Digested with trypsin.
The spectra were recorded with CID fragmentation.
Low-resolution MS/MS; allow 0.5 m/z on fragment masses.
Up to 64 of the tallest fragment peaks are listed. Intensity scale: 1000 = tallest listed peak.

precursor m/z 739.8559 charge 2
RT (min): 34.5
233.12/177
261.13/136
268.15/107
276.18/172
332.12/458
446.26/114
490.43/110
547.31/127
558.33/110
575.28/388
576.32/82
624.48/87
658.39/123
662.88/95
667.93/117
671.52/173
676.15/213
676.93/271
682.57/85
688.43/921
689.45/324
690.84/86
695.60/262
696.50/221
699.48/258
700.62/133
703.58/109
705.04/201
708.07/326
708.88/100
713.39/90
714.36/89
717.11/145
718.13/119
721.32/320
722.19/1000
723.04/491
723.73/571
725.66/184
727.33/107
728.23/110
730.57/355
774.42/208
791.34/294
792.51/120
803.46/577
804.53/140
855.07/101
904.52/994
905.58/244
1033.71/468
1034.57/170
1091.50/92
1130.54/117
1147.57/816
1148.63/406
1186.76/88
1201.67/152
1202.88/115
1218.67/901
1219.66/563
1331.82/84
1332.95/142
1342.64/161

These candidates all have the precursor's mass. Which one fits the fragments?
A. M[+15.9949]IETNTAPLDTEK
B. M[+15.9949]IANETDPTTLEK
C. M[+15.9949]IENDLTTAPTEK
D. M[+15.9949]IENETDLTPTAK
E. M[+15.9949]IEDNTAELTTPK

B; M[+15.9949]IANETDPTTLEK.

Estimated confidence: 0.99
Annotated peaks: 233.12 a2+, 261.13 b2+, 276.18 y2+, 332.12 b3+, 446.26 b4+, 490.43 y4+, 547.31 a5+, 558.33 b5-NH3+, 575.28 b5+, 576.32 b5+ isotope, 658.39 b6-H2O+, 688.43 y6+, 689.45 y6+ isotope, 730.57 precursor-H2O++, 774.42 b7-NH3+, 791.34 b7+, 792.51 b7+ isotope, 803.46 y7+, 804.53 y7+ isotope, 904.52 y8+, 905.58 y8+ isotope, 1033.71 y9+, 1034.57 y9+ isotope, 1130.54 y10-NH3+, 1147.57 y10+, 1148.63 y10+ isotope, 1218.67 y11+, 1219.66 y11+ isotope, 1331.82 y12+